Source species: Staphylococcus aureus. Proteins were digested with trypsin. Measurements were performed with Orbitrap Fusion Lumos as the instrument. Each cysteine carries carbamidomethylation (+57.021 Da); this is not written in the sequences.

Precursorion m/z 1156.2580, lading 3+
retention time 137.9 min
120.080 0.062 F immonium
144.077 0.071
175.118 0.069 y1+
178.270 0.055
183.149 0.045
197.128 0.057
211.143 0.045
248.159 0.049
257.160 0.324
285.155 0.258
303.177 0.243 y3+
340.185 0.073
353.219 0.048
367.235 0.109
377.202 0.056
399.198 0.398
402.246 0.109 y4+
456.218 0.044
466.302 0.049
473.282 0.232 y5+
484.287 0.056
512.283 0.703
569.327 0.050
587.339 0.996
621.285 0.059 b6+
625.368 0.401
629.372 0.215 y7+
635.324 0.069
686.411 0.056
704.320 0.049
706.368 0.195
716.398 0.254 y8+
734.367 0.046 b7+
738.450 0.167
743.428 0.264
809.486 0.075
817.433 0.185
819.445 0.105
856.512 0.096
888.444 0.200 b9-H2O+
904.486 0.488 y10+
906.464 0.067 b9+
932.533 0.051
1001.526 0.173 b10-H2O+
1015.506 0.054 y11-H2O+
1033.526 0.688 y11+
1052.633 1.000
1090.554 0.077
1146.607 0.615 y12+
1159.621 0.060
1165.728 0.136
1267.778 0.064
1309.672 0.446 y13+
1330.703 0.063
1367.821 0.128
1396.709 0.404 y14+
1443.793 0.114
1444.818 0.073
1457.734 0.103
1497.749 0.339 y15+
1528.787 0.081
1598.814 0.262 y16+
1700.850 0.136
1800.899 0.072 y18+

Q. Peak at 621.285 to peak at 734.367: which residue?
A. Gap 113.082: leucine or isoleucine (L/I), residue mass 113.084.

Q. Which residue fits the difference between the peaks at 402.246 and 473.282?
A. The distance between the peaks is 71.036, which fits the residue mass of alanine (A), 71.037.

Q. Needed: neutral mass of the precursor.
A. That works out to 3465.752 Da: (m/z − 1.00728) × 3.

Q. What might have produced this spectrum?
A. {"ALFSDSLATIVGSVFGTTTTTSYIESTSGVAVGAR": "confident, 99%"}